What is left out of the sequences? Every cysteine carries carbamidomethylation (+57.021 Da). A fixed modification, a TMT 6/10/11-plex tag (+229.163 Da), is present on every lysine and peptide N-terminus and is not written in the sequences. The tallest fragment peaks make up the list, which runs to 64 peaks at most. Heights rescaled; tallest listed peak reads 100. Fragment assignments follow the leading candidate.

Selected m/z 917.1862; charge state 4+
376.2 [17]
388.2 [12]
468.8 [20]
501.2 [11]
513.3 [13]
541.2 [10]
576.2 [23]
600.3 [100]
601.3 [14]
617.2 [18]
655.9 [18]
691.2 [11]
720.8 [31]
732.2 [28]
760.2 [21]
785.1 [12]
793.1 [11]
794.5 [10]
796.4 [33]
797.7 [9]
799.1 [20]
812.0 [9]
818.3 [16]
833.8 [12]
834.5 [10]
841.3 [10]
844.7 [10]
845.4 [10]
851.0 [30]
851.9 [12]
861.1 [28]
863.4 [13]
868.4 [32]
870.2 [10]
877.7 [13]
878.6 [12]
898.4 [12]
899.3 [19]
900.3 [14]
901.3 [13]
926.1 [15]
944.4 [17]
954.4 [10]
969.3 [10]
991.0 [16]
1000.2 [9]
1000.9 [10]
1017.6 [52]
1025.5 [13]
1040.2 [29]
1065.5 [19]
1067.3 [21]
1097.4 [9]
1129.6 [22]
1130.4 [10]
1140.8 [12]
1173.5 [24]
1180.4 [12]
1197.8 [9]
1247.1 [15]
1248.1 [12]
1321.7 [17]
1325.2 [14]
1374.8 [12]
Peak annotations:
* 388.2 = y4
* 617.2 = y6 +ND
* 732.2 = y7 +D
* 1017.6 = y10 +VGE
* 1173.5 = y12 +GV
* 794.5 = y16^2
* 944.4 = y19^2 +AEV
* 1000.9 = y20^2 +L
* 1129.6 = y22^2 +EE
* 501.2 = b3 +VTA
* 600.3 = b4 +V
* 796.4 = b6 +PV
* 954.4 = b8 +SA
* 1025.5 = b9 +A
* 1040.2 = b18^2
* 1247.1 = b22^2
* 1325.2 = b24^2 +GV
* 1374.8 = b25^2 +V
* 991.0 = b18-H3PO4^2 or b17^2
* 601.3 = b4 iso1
Peptide: VTAVPVSAADS[+79.9663]TEELAEVEEGVGVVGEDNDAAAR
Confidence: fair, 65%
Other candidates: VTAVPVSAADST[+79.9663]EELAEVEEGVGVVGEDNDAAAR (speculative, 30%)
Positional isomers that this scan does not fully resolve.
Organism: Homo sapiens

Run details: Sample species: Homo sapiens. The study examines how short (3 h) amino acid withdrawal remodels the phosphoproteome of cytosolic and nuclear fractions of HEK293T cells. Fractionated samples from fed and starved cells were combined by TMT labelling, enriched for phosphopeptides and split into high-pH fractions. The sample: strain: HEK293T; material: cells; extract: phosphopeptide enrichment (Fe-NTA); fraction: 2. Protease used: trypsin. Instrument = Orbitrap Fusion Lumos; fragmentation = CID. Fragment m/z values are accurate only to about 0.5.